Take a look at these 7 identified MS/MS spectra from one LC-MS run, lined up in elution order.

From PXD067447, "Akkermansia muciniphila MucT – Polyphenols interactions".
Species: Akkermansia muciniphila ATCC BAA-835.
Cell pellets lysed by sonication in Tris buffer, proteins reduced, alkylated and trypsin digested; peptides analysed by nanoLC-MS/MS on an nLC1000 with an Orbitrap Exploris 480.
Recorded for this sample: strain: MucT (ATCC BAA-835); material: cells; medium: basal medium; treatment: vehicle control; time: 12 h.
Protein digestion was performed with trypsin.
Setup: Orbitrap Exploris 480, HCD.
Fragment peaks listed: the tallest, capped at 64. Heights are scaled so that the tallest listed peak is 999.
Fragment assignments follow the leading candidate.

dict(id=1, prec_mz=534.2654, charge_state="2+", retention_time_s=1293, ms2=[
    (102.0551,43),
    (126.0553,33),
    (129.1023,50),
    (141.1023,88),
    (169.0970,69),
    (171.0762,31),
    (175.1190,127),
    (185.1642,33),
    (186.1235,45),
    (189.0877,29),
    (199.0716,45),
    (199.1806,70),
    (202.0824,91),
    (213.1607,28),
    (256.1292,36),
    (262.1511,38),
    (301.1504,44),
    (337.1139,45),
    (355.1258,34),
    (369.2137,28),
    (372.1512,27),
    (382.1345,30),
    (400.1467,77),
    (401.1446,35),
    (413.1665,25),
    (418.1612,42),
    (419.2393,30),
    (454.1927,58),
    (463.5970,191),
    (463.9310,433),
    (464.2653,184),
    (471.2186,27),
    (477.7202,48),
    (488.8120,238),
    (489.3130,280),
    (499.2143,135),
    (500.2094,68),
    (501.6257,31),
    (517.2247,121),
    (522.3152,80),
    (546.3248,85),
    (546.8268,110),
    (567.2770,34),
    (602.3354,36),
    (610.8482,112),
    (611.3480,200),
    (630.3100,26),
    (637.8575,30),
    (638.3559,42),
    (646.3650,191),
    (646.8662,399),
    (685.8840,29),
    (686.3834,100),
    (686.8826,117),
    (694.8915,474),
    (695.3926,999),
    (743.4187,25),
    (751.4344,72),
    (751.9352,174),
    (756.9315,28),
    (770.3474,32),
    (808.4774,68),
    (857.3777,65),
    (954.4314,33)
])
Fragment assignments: 175.1190 y1, 262.1511 y2, 477.7202 y8(2+), 770.3474 y6, 857.3777 y7, 954.4314 y8
Best candidate: IPSYMVDSR (strong, 90%)
PTMs: none; Matched intensity: 5%; Backbone bonds with an ion: 5 of 8

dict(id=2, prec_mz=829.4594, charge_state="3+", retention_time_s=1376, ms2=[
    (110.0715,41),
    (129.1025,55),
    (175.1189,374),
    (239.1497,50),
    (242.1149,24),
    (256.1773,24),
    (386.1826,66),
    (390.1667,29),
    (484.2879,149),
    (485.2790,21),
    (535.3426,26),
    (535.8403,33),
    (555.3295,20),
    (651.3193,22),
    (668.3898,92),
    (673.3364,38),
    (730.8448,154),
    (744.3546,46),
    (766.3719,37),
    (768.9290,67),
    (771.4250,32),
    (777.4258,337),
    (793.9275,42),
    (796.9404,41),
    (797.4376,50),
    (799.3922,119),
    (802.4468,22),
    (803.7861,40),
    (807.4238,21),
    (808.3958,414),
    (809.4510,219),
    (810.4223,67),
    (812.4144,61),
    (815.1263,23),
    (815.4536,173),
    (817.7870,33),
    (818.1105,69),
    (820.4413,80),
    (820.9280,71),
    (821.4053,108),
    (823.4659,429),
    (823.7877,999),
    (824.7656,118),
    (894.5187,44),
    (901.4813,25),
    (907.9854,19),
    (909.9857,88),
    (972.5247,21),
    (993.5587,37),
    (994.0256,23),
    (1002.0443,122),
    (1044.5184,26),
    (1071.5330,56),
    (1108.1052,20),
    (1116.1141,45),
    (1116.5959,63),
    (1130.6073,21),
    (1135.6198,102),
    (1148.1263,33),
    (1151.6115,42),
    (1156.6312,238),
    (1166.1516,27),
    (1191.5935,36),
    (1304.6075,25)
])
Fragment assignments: 110.0715 imm. H, 175.1189 y1, 239.1497 b2-17, 256.1773 b2, 484.2879 b4, 535.3426 y8(2+), 535.8403 y8(2+) isotope, 555.3295 b5, 668.3898 y10(2+), 796.9404 y13(2+), 797.4376 y13(2+) isotope, 820.9280 b15-18(2+), 821.4053 b15-17(2+), 823.4659 parent-18(3+), 823.7877 parent-17(3+), 894.5187 b8, 901.4813 y15-17(2+), 907.9854 b16(2+), 909.9857 y15(2+), 972.5247 b17(2+), 1002.0443 y17(2+), 1116.1141 y19(2+), 1148.1263 b20-17(2+), 1151.6115 b11, 1156.6312 b20(2+)
Best candidate: VRIDAIPEGAEHEQIREIVRR (strong, 90%)
PTMs: none; Matched intensity: 53%; Backbone bonds with an ion: 10 of 20

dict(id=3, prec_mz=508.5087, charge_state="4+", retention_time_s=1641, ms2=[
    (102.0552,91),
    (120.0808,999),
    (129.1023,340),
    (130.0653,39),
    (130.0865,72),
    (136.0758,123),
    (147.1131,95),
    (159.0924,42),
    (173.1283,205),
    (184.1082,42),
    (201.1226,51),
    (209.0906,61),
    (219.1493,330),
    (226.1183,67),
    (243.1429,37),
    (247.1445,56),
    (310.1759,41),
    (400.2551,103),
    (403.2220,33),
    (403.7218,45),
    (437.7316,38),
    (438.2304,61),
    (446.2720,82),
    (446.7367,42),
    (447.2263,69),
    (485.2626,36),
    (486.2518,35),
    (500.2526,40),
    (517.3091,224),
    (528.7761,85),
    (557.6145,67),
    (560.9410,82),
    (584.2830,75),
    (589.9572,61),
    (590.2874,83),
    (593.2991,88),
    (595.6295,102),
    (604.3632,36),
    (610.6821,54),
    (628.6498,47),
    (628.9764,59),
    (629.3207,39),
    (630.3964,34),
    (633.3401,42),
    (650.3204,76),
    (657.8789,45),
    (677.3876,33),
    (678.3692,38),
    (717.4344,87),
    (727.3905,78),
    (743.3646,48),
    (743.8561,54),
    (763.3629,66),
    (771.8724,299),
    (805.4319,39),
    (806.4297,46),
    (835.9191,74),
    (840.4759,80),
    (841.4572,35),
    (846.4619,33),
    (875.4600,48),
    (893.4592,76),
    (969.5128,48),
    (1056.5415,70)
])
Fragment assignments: 102.0552 imm. E, 120.0808 imm. F, 129.1023 y1-18, 130.0865 y1-17, 136.0758 imm. Y, 147.1131 y1, 159.0924 imm. W, 219.1493 a2, 247.1445 b2, 310.1759 y2, 485.2626 y7(2+), 528.7761 y8(2+), 557.6145 y13(3+), 593.2991 y9(2+), 595.6295 y14(3+), 628.6498 y15(3+), 628.9764 b15(3+), 650.3204 y10(2+), 727.3905 y5, 743.3646 y11(2+), 763.3629 y12-17(2+), 771.8724 y12(2+), 835.9191 y13(2+), 840.4759 y6, 969.5128 y7, 1056.5415 y8
Best candidate: FVNKGWNESELNRFYK (very strong, 99%)
PTMs: none; Matched intensity: 60%; Backbone bonds with an ion: 13 of 15
Another precursor seems to contribute: AHRPTLESIAASIR/3 at m/z 507.96, with 446.2720 y4, 517.3091 y5, 630.3964 y6, 805.4319 b7

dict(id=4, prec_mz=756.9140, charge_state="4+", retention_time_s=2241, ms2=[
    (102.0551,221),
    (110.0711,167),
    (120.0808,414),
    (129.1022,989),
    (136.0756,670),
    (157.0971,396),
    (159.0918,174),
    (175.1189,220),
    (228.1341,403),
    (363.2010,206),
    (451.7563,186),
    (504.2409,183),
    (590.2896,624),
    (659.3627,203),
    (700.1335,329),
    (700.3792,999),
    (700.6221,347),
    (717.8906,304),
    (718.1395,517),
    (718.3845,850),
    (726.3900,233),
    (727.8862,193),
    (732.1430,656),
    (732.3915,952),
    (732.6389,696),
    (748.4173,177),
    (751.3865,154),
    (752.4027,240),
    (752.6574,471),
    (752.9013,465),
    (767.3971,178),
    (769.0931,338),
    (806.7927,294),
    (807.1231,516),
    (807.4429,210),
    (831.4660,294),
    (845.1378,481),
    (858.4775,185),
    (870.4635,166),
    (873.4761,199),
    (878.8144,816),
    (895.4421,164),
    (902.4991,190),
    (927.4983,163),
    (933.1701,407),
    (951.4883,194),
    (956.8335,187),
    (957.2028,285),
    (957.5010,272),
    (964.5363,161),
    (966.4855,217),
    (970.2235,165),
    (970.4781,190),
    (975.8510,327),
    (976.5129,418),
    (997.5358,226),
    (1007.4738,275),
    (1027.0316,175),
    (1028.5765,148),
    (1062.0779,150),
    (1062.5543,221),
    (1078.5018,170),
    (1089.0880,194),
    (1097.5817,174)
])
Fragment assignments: 102.0551 imm. E, 129.1022 a2, 136.0756 imm. Y, 157.0971 b2, 175.1189 y1, 228.1341 b3, 451.7563 y8(2+), 590.2896 y5, 700.3792 y6-18, 717.8906 y25(4+), 718.1395 y25(4+) isotope, 718.3845 y6, 726.3900 y19(3+), 732.1430 y26(4+), 732.3915 y26(4+) isotope, 732.6389 y26(4+) 2nd isotope, 752.4027 parent-18(4+), 752.6574 parent-17(4+), 752.9013 parent-17(4+) isotope, 769.0931 y20(3+), 806.7927 y21(3+), 807.1231 y21(3+) isotope, 831.4660 y7, 845.1378 y22(3+), 878.8144 y23(3+), 902.4991 y8, 933.1701 y24(3+), 956.8335 y25(3+), 975.8510 y26(3+), 997.5358 b18(2+), 1062.0779 b19(2+), 1089.0880 y19(2+), 1097.5817 b20(2+)
Best candidate: VGAYTDLKTQIRYILSGNEALKNETAR (strong, 90%)
PTMs: none; Matched intensity: 69%; Backbone bonds with an ion: 14 of 26

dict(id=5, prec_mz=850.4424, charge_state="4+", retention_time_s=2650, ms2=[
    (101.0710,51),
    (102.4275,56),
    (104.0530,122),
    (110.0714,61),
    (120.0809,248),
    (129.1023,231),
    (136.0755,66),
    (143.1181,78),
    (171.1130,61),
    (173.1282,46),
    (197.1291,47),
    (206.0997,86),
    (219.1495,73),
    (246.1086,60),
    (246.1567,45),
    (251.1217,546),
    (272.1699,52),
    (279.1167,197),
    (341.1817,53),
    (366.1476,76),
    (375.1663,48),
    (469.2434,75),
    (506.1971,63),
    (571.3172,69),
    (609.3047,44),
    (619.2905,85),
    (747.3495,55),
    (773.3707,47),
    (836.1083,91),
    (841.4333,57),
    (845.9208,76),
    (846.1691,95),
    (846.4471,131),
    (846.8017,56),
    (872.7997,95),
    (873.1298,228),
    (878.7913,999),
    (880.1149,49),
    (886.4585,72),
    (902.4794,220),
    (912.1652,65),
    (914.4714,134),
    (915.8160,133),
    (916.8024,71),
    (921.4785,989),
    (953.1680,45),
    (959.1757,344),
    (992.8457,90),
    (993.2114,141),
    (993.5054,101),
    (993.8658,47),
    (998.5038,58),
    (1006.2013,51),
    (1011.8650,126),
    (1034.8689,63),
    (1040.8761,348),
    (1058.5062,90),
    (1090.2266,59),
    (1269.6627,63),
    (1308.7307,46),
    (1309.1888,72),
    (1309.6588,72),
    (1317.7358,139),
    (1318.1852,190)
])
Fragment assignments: 104.0530 imm. M, 110.0714 imm. H, 120.0809 imm. F, 129.1023 y1-18, 143.1181 internal LG-28, 171.1130 internal LG, 246.1086 internal SGT, 251.1217 a2, 279.1167 b2, 366.1476 b3, 506.1971 b5-18, 571.3172 y4, 619.2905 b6-18, 747.3495 b8-18, 773.3707 y6, 845.9208 parent-18(4+), 846.1691 parent-17(4+), 846.4471 y22(3+), 878.7913 y23(3+), 902.4794 y24(3+), 914.4714 y15(2+), 921.4785 y25(3+), 959.1757 y26(3+), 992.8457 y27(3+), 1011.8650 y28(3+), 1040.8761 y29(3+), 1309.1888 y23-17(2+)
Best candidate: MFSGTLGAPPTVAILDNLSRELARDSDRHMK (strong, 90%)
PTMs: none; Matched intensity: 67%; Backbone bonds with an ion: 11 of 30

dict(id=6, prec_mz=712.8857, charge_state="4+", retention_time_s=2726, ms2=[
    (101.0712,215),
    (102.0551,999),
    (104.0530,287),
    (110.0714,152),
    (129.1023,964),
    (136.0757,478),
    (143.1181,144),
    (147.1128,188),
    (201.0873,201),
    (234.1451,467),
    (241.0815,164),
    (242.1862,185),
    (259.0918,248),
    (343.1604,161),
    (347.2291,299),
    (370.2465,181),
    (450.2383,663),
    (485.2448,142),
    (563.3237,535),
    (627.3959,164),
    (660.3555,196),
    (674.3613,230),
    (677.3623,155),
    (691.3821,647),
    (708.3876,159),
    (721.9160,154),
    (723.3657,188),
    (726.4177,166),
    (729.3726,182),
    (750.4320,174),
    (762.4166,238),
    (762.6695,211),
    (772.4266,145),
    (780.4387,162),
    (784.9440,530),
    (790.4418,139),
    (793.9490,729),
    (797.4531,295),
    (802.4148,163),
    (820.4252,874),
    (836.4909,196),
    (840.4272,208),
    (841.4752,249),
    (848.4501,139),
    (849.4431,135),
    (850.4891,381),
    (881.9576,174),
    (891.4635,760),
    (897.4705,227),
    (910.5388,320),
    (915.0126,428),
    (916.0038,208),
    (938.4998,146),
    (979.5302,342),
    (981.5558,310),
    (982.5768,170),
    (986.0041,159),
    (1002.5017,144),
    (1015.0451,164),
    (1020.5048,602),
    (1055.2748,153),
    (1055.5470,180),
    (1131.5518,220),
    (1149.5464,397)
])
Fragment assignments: 101.0712 imm. Q, 102.0551 imm. E, 129.1023 y1-18, 136.0757 imm. Y, 147.1128 y1, 201.0873 internal EA, 234.1451 y2, 241.0815 internal EE-18, 242.1862 b2, 259.0918 internal EE, 347.2291 y3, 370.2465 b3, 450.2383 y4, 563.3237 y5, 674.3613 y6-17, 691.3821 y6, 708.3876 parent-18(4+), 721.9160 b13(2+), 726.4177 b6, 750.4320 b14(2+), 784.9440 b15-18(2+), 793.9490 b15(2+), 797.4531 b7, 802.4148 y7-18, 820.4252 y7, 850.4891 b16(2+), 891.4635 y8, 910.5388 b8, 915.0126 b17(2+), 979.5302 b18(2+), 1002.5017 y9-18, 1015.0451 b19(2+), 1020.5048 y9, 1149.5464 y10
Best candidate: IKQINEALAKYGIGSIEEAEQLCLSK (very strong, 99%)
PTMs: none; Matched intensity: 71%; Backbone bonds with an ion: 18 of 25

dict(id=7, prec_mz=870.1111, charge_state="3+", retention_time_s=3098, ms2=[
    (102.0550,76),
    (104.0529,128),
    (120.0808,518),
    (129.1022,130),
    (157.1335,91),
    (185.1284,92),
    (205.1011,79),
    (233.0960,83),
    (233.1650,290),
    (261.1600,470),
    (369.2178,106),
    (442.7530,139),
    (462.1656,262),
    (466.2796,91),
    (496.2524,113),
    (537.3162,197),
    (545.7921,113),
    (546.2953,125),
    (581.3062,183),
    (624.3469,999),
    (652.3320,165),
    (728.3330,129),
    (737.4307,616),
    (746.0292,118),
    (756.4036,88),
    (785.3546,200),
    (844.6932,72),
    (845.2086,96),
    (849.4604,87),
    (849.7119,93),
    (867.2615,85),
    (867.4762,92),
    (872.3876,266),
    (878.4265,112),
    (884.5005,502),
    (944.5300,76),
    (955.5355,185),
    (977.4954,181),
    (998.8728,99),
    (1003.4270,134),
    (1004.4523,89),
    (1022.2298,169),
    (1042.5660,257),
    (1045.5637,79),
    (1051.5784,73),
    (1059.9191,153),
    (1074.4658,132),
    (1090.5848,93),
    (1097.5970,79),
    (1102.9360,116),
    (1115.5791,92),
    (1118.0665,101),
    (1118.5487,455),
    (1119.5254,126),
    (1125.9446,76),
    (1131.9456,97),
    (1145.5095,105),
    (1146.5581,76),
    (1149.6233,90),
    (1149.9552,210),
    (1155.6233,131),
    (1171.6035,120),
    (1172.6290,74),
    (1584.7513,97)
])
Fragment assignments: 102.0550 imm. E, 104.0529 imm. M, 120.0808 imm. F, 233.1650 a2, 261.1600 b2, 728.3330 y6, 785.3546 y7, 872.3876 y8, 1003.4270 y9, 1074.4658 y10, 1145.5095 y11
Best candidate: LFIPGPTEVAPEVLAAMSGPMMGHR (strong, 90%)
PTMs: none; Matched intensity: 23%; Backbone bonds with an ion: 7 of 24